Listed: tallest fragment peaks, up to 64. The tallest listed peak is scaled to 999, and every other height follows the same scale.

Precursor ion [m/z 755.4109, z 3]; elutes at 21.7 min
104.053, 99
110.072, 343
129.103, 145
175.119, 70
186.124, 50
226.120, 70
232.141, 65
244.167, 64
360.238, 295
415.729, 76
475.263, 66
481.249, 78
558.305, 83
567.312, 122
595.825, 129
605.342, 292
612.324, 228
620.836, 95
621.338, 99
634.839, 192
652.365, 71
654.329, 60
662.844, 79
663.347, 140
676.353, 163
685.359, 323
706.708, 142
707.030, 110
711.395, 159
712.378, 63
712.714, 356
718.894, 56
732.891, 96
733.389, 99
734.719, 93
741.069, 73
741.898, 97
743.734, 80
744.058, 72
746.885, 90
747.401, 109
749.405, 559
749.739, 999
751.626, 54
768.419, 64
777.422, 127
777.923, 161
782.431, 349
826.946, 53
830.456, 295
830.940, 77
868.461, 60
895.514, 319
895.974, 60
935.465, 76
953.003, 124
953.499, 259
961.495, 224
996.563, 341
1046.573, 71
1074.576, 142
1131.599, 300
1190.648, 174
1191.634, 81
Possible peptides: {"RSTIFPQMIGHTLAVHDGRK": "50%", "RSTIFPQMIGHTIAVHDGRK": "50%"}
The sequence fits with Ile and with Leu.
Peak identities (top candidate): 749.739 [prec-NH3+++]; 749.405 [prec-H2O+++]; 782.431 [y7]; 110.072 [imm(H)]; 996.563 [y9]; 685.359 [b12++]; 895.514 [y8]; 1131.599 [b10]; 360.238 [y3]; 830.456 [b7]; 605.342 [b5]; 953.499 [b17++ 13C]; 612.324 [y5]; 961.495 [b8]; 634.839 [b11++]; 1190.648 [y11]; 676.353 [b12-H2O++]; 777.923 [b14++ 13C]; 711.395 [y6]; 129.103 [y1-H2O]; 1074.576 [b9]; 595.825 [y11++]; 777.422 [b14++]; 953.003 [b17++]; 567.312 [y10++]; 104.053 [imm(M)]; 733.389 [b13-NH3++]; 741.898 [b13++]; 732.891 [b13-H2O++]; 558.305 [y10-H2O++]; 481.249 [b8++]; 415.729 [b7++]; 652.365 [y12++]; 226.120 [internal-PQ]; 475.263 [y4]; 768.419 [b14-H2O++]; 826.946 [b15++]

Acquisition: Source species: Desulfofundulus sp. TPOSR. Cell pellets sonicated in Tris-HCl, reduced (DTT), denatured (urea), alkylated (acrylamide), protein aggregation capture on magnetic beads, trypsin digestion, C8 cleanup; nanoLC C18 50 min gradient, Orbitrap Exploris 480 MS/MS, label-free quantification. Sample details: strain: TPOSR (DSM 110707); genome: GCF_011393055.1; material: cells; treatment: lactate (20 mM) as electron donor; time: mid-exponential phase. The peptides result from digestion with trypsin. Fragmentation was carried out by HCD, with Orbitrap Exploris 480 as the instrument.